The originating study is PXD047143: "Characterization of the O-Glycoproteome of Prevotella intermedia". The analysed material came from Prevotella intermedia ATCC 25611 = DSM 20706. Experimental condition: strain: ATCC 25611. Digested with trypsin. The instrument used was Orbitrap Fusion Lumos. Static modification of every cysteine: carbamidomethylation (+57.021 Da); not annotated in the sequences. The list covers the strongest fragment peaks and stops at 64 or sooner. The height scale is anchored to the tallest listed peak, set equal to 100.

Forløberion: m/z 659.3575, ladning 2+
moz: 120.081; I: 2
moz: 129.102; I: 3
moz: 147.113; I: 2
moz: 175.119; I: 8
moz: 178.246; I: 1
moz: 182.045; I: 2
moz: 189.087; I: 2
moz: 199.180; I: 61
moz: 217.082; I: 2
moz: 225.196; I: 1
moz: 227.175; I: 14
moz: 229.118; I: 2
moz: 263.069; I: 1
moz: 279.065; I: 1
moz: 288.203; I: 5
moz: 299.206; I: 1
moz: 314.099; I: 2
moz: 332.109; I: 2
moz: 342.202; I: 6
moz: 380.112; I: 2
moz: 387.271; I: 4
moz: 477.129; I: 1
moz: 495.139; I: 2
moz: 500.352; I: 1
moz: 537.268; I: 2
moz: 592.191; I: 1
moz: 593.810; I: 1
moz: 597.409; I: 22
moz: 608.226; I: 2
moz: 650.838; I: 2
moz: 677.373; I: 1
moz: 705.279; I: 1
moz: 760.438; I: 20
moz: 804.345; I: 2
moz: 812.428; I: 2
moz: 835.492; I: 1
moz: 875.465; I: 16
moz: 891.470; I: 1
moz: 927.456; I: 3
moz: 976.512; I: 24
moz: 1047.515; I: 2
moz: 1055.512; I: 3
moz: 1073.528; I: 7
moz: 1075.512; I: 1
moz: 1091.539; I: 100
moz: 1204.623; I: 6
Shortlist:
1. LIDTDM[Dioxidation]PIVIR (90%)
Modified residues: dioxidation on M6 | Calculated monoisotopic mass: 1316.7010 Da | Intensity explained: 91% | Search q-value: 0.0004 | From protein: Succinate--CoA ligase [ADP-forming] subunit beta (sucC, A0A1P8JJ18) | Observed mass: 1316.700 Da | Order not fixed by the main ion series: none
Interpreted peaks:
moz: 120.081; I: 2; annotation: n/a
moz: 129.102; I: 3; annotation: n/a
moz: 147.113; I: 2; annotation: n/a
moz: 175.119; I: 8; annotation: y1
moz: 178.246; I: 1; annotation: n/a
moz: 182.045; I: 2; annotation: n/a
moz: 189.087; I: 2; annotation: internal DT-CO
moz: 199.180; I: 61; annotation: a2
moz: 217.082; I: 2; annotation: internal DT
moz: 225.196; I: 1; annotation: n/a
moz: 227.175; I: 14; annotation: b2
moz: 229.118; I: 2; annotation: internal ID
moz: 263.069; I: 1; annotation: n/a
moz: 279.065; I: 1; annotation: internal DM[Dioxidation]
moz: 288.203; I: 5; annotation: y2
moz: 299.206; I: 1; annotation: y5 2+
moz: 314.099; I: 2; annotation: internal DTD-H2O
moz: 332.109; I: 2; annotation: internal DTD
moz: 342.202; I: 6; annotation: b3
moz: 380.112; I: 2; annotation: internal TDM[Dioxidation]
moz: 387.271; I: 4; annotation: y3
moz: 477.129; I: 1; annotation: n/a
moz: 495.139; I: 2; annotation: internal DTDM[Dioxidation]
moz: 500.352; I: 1; annotation: y4
moz: 537.268; I: 2; annotation: y9-H2O 2+
moz: 592.191; I: 1; annotation: n/a
moz: 593.810; I: 1; annotation: y10-H2O 2+
moz: 597.409; I: 22; annotation: y5
moz: 608.226; I: 2; annotation: n/a
moz: 650.838; I: 2; annotation: prec-NH3 2+
moz: 677.373; I: 1; annotation: n/a
moz: 705.279; I: 1; annotation: n/a
moz: 760.438; I: 20; annotation: y6
moz: 804.345; I: 2; annotation: n/a
moz: 812.428; I: 2; annotation: n/a
moz: 835.492; I: 1; annotation: n/a
moz: 875.465; I: 16; annotation: y7
moz: 891.470; I: 1; annotation: n/a
moz: 927.456; I: 3; annotation: n/a
moz: 976.512; I: 24; annotation: y8
moz: 1047.515; I: 2; annotation: n/a
moz: 1055.512; I: 3; annotation: n/a
moz: 1073.528; I: 7; annotation: y9-H2O
moz: 1075.512; I: 1; annotation: n/a
moz: 1091.539; I: 100; annotation: y9
moz: 1204.623; I: 6; annotation: y10